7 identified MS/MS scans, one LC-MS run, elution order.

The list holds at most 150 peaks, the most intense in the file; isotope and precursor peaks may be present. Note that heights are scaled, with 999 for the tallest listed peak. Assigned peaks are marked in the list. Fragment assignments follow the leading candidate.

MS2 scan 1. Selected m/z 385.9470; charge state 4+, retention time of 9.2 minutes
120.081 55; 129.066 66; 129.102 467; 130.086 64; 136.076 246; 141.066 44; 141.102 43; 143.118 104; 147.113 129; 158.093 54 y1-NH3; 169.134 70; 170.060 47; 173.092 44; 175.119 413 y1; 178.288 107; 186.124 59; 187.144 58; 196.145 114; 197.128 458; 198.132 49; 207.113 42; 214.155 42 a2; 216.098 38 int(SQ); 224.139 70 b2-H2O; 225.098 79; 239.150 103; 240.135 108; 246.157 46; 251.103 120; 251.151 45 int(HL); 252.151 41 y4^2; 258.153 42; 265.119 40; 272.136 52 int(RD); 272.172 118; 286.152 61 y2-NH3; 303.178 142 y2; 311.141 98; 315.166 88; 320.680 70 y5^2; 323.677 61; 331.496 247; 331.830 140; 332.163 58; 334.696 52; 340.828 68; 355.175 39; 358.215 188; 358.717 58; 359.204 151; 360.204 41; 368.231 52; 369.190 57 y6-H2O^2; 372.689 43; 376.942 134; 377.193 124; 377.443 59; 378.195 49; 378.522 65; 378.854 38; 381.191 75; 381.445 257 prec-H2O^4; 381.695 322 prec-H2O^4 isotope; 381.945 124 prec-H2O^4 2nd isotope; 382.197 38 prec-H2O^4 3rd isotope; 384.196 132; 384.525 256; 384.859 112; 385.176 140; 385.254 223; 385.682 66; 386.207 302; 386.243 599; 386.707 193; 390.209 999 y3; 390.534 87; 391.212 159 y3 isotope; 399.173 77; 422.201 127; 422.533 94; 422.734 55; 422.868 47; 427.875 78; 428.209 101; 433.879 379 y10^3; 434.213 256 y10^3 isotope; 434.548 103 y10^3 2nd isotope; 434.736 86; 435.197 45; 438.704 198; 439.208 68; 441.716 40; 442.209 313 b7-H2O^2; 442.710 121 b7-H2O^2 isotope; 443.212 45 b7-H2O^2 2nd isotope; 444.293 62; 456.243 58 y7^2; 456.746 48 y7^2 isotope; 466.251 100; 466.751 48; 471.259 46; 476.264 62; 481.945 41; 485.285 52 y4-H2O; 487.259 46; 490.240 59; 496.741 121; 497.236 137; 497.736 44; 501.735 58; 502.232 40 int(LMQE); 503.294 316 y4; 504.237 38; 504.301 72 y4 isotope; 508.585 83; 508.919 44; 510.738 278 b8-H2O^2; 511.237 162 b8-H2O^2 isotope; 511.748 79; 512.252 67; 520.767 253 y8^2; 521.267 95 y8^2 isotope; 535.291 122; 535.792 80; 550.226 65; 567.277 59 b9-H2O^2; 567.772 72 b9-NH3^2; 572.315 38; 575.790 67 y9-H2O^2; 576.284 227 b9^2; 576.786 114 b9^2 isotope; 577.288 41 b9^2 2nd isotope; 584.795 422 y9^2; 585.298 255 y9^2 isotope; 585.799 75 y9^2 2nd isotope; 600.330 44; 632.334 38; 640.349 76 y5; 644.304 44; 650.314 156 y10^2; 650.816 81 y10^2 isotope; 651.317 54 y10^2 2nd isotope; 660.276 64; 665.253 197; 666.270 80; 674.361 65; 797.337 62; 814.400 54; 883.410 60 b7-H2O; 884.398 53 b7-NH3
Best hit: QLMQERDHLSQR
Estimated probability: 99%
Calculated monoisotopic mass: 1539.7576 Da
Mass error: +0.8 ppm
Matched intensity: 42%
From protein: FYVE and coiled-coil domain-containing protein 1 (Fyco1, Q8VDC1)
Residues the ladder does not order: Q1-L2, R6-D7

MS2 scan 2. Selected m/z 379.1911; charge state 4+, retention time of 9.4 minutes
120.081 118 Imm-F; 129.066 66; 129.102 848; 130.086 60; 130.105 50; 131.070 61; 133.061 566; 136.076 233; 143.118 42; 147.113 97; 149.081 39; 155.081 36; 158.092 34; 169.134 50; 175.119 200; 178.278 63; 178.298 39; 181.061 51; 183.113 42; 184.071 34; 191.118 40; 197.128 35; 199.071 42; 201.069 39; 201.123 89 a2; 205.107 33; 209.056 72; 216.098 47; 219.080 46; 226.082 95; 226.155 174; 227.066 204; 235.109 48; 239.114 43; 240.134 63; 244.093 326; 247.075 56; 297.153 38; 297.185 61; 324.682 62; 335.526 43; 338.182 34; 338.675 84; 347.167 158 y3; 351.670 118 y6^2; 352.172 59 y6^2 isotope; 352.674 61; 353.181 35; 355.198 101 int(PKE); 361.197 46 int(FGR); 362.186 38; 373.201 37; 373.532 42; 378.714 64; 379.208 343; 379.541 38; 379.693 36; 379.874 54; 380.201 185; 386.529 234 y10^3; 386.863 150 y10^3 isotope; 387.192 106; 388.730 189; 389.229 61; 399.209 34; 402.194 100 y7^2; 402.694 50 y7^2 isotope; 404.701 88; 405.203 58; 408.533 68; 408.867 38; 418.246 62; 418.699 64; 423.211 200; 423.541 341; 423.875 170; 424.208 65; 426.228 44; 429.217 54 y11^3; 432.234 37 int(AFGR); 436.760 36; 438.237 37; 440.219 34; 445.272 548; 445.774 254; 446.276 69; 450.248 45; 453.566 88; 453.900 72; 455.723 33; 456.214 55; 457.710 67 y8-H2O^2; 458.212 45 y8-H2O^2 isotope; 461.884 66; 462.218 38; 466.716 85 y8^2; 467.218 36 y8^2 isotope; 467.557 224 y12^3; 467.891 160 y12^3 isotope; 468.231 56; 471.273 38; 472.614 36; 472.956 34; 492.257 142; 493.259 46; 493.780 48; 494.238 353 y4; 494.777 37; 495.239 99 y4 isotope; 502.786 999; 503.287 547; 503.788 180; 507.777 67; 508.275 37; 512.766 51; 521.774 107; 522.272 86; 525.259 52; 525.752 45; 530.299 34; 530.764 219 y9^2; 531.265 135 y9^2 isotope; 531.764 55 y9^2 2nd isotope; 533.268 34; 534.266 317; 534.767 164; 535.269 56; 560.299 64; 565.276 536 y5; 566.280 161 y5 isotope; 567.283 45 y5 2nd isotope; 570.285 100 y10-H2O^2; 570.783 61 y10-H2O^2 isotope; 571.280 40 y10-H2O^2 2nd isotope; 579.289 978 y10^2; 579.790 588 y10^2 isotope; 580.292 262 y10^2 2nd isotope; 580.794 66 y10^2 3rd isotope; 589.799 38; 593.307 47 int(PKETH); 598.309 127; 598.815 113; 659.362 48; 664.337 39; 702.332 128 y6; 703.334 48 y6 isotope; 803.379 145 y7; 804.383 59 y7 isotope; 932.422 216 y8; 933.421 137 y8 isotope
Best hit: IDQPKETHAFGRD
Estimated probability: 99%
Calculated monoisotopic mass: 1512.7321 Da
Mass error: +2.1 ppm
Matched intensity: 35%
Residues the ladder does not order: G11-D13

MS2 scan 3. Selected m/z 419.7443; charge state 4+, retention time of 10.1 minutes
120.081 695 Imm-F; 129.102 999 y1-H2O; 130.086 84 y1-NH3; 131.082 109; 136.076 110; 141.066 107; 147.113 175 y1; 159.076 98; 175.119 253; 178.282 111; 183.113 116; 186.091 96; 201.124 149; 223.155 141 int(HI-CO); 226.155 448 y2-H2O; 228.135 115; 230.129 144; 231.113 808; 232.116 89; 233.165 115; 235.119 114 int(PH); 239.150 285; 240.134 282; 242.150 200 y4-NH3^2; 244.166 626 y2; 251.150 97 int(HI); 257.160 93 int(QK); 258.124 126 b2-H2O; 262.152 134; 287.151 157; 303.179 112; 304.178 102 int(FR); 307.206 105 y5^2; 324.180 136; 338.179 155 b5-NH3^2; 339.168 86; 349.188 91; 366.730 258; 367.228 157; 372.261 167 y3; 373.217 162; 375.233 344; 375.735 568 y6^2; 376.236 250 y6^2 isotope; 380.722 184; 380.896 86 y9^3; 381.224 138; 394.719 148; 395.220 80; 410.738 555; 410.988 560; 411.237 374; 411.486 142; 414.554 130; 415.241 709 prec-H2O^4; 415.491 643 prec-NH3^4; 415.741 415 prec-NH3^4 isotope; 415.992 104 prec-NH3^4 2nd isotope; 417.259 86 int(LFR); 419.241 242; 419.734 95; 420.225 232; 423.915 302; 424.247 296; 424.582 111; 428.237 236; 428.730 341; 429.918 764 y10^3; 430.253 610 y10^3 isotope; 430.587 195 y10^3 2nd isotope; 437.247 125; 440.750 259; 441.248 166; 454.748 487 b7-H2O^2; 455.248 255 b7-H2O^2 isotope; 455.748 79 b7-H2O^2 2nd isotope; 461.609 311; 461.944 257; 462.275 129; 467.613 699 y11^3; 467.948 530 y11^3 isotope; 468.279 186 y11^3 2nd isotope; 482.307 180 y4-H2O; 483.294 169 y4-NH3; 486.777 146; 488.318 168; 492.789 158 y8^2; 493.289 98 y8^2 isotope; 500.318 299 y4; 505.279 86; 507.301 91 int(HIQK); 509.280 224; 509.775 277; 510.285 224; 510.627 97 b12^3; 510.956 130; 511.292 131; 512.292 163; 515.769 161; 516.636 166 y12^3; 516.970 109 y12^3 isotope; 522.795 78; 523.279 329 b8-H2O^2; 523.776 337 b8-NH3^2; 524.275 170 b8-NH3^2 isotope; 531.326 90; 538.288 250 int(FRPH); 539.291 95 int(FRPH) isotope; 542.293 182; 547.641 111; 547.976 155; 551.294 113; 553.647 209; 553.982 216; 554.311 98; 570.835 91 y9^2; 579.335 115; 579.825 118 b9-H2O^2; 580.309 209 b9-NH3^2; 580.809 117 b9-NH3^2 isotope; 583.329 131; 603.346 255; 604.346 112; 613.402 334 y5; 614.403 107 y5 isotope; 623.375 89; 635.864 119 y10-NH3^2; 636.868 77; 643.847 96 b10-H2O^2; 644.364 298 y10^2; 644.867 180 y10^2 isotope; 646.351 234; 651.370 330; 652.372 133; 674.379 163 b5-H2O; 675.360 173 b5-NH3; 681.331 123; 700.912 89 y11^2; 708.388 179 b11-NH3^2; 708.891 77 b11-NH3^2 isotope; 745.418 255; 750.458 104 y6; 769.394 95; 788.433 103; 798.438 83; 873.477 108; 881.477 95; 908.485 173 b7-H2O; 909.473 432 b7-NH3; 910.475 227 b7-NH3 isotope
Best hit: QFLFRPHHIQKPK
Estimated probability: 99%
Calculated monoisotopic mass: 1674.9471 Da
Mass error: +0.6 ppm
Matched intensity: 52%
From protein: Ubiquitin-like modifier-activating enzyme 6 (Uba6, Q8C7R4)
Residues the ladder does not order: P6-H7
Probable co-eluting peptide: GTEVQVDDIKR (3+), giving b2 159.076, y1 175.119, y4 531.326, y5 646.351, y6 745.418, y7 873.477

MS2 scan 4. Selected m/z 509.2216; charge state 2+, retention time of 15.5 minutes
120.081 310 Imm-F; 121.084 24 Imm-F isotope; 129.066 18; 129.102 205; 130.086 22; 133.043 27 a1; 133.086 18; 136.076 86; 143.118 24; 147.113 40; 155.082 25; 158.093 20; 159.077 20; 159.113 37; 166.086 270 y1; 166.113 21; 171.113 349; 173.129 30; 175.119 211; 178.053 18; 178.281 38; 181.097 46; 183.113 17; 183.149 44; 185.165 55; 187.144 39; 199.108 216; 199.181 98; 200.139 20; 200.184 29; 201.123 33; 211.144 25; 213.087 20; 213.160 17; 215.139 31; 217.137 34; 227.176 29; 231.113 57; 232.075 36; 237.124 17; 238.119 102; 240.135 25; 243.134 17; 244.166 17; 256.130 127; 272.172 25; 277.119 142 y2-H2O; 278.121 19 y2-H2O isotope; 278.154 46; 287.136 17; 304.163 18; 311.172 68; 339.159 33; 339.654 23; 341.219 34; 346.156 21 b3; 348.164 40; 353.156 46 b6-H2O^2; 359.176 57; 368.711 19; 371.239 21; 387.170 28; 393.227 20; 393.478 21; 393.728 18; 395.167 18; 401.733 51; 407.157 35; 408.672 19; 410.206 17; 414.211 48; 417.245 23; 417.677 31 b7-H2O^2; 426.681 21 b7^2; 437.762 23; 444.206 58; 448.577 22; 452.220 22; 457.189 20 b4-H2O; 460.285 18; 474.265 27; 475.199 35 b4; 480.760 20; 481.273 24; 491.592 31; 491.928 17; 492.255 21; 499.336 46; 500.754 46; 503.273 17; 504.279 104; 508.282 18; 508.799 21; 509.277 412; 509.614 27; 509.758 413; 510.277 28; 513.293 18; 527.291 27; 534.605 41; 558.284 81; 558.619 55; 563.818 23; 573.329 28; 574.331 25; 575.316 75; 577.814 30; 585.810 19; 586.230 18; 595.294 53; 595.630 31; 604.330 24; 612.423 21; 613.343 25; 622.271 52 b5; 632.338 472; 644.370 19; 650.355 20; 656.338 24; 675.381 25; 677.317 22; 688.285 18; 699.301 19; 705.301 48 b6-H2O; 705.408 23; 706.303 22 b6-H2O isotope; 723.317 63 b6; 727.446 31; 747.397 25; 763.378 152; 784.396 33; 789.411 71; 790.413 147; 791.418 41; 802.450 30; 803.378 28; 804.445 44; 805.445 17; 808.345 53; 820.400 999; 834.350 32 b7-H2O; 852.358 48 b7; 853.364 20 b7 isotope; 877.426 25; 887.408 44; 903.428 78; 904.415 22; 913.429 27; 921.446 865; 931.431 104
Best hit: C[Carbamidomethyl]GKEFTEF
Estimated probability: 90%
Calculated monoisotopic mass: 1016.4273 Da
Mass error: +1.3 ppm
Matched intensity: 13%
From protein: cAMP-dependent protein kinase catalytic subunit alpha (Prkaca, P05132)
Residues the ladder does not order: C1-K3

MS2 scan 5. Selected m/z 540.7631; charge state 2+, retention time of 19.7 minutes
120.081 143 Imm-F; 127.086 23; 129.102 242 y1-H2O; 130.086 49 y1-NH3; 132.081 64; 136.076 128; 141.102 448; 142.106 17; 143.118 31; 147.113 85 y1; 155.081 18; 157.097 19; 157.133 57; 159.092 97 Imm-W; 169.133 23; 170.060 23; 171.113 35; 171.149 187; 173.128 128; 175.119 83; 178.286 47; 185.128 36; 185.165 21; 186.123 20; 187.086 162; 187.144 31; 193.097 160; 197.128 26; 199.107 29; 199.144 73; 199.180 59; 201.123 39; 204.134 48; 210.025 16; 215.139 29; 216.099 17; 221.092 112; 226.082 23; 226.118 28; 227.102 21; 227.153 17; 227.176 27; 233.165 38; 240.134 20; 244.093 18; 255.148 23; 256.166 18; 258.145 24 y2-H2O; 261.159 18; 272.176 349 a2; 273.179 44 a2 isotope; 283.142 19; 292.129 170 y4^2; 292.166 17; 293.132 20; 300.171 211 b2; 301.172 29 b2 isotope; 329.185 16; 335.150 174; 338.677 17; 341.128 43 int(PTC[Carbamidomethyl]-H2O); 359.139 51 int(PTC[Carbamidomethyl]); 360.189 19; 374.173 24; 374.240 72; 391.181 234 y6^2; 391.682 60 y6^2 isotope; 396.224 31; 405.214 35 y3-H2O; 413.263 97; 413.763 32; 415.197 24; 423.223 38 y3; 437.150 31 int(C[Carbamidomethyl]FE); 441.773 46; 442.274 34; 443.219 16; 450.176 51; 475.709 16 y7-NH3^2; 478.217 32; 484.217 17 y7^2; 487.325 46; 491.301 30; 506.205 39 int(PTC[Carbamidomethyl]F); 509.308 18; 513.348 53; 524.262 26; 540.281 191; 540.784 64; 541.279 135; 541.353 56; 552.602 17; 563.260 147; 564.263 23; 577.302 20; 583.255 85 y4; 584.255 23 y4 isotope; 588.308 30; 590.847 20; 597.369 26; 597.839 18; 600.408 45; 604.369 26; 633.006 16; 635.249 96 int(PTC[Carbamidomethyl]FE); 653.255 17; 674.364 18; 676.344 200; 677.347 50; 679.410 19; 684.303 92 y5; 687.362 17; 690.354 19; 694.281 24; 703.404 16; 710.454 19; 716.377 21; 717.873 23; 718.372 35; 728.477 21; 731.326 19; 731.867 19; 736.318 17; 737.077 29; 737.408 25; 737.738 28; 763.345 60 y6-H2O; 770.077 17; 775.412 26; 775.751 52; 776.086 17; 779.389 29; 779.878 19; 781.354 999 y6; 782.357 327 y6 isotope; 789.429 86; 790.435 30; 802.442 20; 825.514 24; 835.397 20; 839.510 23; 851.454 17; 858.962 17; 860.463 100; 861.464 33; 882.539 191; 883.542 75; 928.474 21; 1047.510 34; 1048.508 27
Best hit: LWPTC[Carbamidomethyl]FEK
Estimated probability: 98%
Calculated monoisotopic mass: 1079.5110 Da
Mass error: +0.6 ppm
Matched intensity: 39%
From protein: Aldose reductase-related protein 2 (Akr1b8, P45377)
Residues the ladder does not order: F6-E7

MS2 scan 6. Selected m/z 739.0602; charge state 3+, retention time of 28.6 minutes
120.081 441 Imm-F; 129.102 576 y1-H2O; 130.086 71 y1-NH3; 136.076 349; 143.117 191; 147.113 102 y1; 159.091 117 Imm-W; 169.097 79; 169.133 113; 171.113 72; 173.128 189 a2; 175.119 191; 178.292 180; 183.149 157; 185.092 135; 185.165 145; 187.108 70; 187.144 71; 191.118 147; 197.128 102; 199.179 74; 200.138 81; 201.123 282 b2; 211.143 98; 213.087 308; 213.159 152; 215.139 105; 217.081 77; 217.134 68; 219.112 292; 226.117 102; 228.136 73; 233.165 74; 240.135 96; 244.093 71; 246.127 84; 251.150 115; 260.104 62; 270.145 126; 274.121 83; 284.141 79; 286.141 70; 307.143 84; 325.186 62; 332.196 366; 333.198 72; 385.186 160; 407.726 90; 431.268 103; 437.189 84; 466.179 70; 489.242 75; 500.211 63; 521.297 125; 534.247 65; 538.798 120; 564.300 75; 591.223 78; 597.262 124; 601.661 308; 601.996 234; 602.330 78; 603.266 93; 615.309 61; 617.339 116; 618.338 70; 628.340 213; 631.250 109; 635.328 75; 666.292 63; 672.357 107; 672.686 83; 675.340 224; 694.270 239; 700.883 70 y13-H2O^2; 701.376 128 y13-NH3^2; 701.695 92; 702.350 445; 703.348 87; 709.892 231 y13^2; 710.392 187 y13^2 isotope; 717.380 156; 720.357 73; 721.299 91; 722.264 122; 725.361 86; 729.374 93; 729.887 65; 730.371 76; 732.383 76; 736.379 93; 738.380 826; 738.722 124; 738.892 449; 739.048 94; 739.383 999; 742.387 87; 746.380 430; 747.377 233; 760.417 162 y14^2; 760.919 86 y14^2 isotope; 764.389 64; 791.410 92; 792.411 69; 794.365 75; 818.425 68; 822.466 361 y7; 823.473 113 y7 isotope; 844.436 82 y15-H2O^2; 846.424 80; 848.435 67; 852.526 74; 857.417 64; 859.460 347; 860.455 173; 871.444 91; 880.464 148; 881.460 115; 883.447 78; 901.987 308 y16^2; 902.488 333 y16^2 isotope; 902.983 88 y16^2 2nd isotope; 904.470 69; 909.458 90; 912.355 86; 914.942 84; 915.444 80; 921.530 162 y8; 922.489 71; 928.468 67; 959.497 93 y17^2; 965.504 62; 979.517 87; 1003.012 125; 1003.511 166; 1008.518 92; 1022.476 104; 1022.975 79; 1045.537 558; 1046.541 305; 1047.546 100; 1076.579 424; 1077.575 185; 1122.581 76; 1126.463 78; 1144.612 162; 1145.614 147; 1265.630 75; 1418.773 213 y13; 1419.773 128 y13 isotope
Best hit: LSPDPWTPETGLVTDAFKLK
Estimated probability: 90%
Calculated monoisotopic mass: 2214.1572 Da
Mass error: +0.7 ppm
Matched intensity: 20%
From protein: Fatty acid CoA ligase Acsl3 (Acsl3, Q9CZW4)
Residues the ladder does not order: L1-S2, P5-W6, P8-L12, T14-L19

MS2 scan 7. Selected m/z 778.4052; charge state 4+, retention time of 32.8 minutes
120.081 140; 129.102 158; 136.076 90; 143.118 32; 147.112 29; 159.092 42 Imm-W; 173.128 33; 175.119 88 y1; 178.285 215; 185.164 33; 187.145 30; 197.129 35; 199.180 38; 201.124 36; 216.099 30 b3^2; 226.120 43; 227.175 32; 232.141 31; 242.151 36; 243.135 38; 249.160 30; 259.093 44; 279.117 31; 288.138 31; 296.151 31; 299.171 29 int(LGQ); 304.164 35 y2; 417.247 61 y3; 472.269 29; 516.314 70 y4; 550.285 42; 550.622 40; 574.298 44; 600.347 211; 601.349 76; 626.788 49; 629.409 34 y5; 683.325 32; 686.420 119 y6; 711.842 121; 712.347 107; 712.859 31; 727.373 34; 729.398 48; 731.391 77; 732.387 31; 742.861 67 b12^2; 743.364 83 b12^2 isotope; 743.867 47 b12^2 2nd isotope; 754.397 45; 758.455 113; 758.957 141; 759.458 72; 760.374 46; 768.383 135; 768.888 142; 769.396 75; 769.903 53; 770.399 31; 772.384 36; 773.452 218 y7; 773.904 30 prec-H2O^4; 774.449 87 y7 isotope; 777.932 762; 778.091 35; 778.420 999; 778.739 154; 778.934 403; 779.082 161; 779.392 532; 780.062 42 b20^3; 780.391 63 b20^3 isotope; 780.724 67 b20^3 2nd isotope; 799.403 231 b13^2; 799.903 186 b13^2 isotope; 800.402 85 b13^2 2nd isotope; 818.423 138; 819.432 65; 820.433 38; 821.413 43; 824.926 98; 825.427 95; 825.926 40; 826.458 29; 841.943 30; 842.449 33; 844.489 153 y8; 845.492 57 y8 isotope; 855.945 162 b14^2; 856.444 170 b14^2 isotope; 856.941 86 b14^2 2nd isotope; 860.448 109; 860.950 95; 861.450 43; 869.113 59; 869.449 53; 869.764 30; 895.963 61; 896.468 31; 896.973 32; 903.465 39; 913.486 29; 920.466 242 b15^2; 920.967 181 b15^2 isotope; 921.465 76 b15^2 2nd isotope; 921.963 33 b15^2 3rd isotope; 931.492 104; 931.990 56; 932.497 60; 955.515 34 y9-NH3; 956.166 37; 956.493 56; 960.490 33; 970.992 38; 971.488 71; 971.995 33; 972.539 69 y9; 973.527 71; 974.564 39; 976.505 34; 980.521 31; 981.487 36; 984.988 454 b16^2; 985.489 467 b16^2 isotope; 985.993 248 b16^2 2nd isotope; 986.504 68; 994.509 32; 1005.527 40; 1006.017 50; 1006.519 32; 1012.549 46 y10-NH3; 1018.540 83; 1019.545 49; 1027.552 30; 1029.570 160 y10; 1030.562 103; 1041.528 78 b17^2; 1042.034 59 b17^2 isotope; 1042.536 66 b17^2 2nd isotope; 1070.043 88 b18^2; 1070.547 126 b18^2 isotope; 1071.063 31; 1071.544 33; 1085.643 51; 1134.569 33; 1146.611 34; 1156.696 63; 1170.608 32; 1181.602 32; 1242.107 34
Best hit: C[Carbamidomethyl]RNPEWGLRDTVLLEELGQASGLVLER
Estimated probability: 99%
Calculated monoisotopic mass: 3109.5979 Da
Mass error: -2.0 ppm
Matched intensity: 35%
From protein: Methyltransferase-like 26 (Mettl26, Q9DCS2)
Residues the ladder does not order: C1-N3, P4-V12

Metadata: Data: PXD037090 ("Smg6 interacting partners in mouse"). Sample organism: Mus musculus. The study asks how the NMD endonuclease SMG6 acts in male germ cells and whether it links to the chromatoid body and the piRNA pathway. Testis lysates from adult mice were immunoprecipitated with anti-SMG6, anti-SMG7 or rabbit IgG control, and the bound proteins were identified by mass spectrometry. Sample details: material: chromatoid body from testis; genotype: Smg6 germ-cell conditional knockout (Ngn3-Cre); extract: DDX4 immunoprecipitation (chromatoid body isolation). Cleaved with trypsin. The mass spectrometer used was LTQ Orbitrap Elite, with HCD as the fragmentation method.